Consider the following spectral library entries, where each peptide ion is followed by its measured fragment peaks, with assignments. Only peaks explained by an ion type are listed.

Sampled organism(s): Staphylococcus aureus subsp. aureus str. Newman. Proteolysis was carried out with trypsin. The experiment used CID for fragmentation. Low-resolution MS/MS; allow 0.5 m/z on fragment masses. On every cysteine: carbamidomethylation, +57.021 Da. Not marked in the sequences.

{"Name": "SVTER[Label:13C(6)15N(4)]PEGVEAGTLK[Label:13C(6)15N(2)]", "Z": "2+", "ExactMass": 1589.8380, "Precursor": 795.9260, "x": [426.32, 497.27, 583.40, 587.95, 662.53, 703.05, 752.79, 782.60, 786.84, 809.47, 937.60, 965.56, 990.74, 1008.61, 1009.70, 1094.67, 1095.71, 1165.66, 1305.80, 1323.80, 1436.88, 1437.97], "y": [8, 19, 15, 12, 9, 16, 13, 13, 100, 12, 8, 17, 8, 22, 9, 35, 22, 12, 12, 13, 19, 12], "ion": ["y4", "y5", "b5", "y11^2+", "b6-H2O", "y13^2+", "y14^2+", "y8", "prec-H2O^2+", "b7", "a9", "b9", "y10-H2O", "y10", "y10 iso1", "b10", "b10 iso1", "b11", "b13-H2O", "b13", "b14", "b14 iso1"]}
Estimated confidence: 0.99